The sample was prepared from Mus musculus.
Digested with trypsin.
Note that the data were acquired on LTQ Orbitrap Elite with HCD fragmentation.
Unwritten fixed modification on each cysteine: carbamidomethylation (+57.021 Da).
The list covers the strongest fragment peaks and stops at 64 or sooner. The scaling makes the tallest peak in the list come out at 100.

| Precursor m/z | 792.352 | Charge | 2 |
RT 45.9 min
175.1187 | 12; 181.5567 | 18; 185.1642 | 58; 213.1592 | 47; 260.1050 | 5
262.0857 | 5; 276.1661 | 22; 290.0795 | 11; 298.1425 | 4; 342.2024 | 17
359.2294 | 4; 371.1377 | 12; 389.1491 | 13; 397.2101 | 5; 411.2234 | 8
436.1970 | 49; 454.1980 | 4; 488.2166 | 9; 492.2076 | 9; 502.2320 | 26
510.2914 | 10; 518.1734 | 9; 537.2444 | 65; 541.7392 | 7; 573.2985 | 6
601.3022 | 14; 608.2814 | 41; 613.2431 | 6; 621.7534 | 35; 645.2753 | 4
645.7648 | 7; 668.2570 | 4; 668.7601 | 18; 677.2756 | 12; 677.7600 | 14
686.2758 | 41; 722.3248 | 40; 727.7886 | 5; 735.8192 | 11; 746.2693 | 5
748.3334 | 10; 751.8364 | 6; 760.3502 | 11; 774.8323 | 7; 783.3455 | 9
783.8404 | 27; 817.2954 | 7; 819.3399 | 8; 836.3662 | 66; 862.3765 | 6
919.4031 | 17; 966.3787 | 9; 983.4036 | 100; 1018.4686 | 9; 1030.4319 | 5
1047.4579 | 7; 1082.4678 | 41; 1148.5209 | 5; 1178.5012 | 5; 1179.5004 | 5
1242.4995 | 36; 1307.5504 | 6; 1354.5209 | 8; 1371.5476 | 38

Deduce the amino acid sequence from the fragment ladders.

Precursor m/z = 792.352, charge = 2+, neutral mass = 1582.689 Da.

y series, reading in from the C-terminus, initial value water plus a proton (19.018):
y1 175.1187: +156.1009 = R
y2 276.1661: +101.0474 = T
y3 436.1970: +160.0309 = C(+57.02)
y4 537.2444: +101.0474 = T
y5 608.2814: +71.0370 = A
y6 722.3248: +114.0434 = N
y7 836.3662: +114.0414 = N
y8 983.4036: +147.0374 = M(+15.99)
y9 1082.4678: +99.0642 = V
y10 1242.4995: +160.0317 = C(+57.02)
y11 1371.5476: +129.0481 = E
Step from the last y ion to MH+: 212.15 = a gap that fits L/I + V (order open)

b series | from N-terminus | start H+ (1.007):
b2 213.1592: +212.1519 = a gap that fits L/I + V (order open)
b3 342.2024: +129.0432 = E
b4 502.2320: +160.0296 = C(+57.02)
b5 601.3022: +99.0702 = V
b6 748.3334: +147.0312 = M(+15.99)
b7 862.3765: +114.0431 = N
b9 1047.4579: +185.0814 = a gap that fits A + N, or G + Q (order open)

These singly charged ions give only part of the sequence: [212.1519 Da]ECVM(+15.99)NNATCTR.

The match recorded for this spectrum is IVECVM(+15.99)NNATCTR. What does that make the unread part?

Gap 212.1519 -> IV (212.152)
Calculated mass 1582.690 Da; observed 1582.689 Da.

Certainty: 99%
Fragment ions:
| m/z | ion |
|---|---|
| 175.1187 | y1 |
| 276.1661 | y2 |
| 436.1970 | y3 |
| 537.2444 | y4 |
| 608.2814 | y5 |
| 722.3248 | y6 |
| 836.3662 | y7 |
| 983.4036 | y8 |
| 492.2076 | y8++ |
| 1082.4678 | y9 |
| 541.7392 | y9++ |
| 1242.4995 | y10 |
| 621.7534 | y10++ |
| 1371.5476 | y11 |
| 686.2758 | y11++ |
| 213.1592 | b2 |
| 342.2024 | b3 |
| 502.2320 | b4 |
| 601.3022 | b5 |
| 748.3334 | b6 |
| 862.3765 | b7 |
| 1047.4579 | b9 |
| 819.3399 | y7-NH3 |
| 919.4031 | y8-CH4SO |
| 966.3787 | y8-NH3 |
| 1018.4686 | y9-CH4SO |
| 1178.5012 | y10-CH4SO |
| 613.2431 | y10-NH3++ |
| 1307.5504 | y11-CH4SO |
| 1354.5209 | y11-NH3 |
| 677.2756 | y11-H2O++ |
| 677.7600 | y11-NH3++ |
| 1030.4319 | b9-NH3 |
| 185.1642 | a2 |
| 760.3502 | p-CH4SO++ |
| 783.3455 | p-H2O++ |
| 783.8404 | p-NH3++ |
| 260.1050 | int(CV) |
| 262.0857 | int(M(+15.99)N) |
| 290.0795 | int(EC) |
| 371.1377 | int(VEC-H2O) |
| 389.1491 | int(VEC) |
| 488.2166 | int(VECV) |
| 1179.5004 | y10-CH4SO M+1 |